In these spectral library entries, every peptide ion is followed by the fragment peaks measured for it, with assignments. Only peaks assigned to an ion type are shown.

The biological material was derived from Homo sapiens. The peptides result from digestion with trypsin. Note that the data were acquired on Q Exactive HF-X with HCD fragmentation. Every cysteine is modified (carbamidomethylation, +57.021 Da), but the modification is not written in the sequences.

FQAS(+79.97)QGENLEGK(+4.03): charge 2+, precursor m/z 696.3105
208.160 25 y2
259.109 16 b2-NH3
276.134 49 b2
337.201 10 y3
347.170 13 b3
357.175 7 int. ENL
450.285 10 y4
564.327 10 y5
750.393 28 y7
861.413 9 y8-NH3
947.476 19 y9-H3PO4
1018.510 100 y10-H3PO4
1045.441 7 y9
Conf.: 99%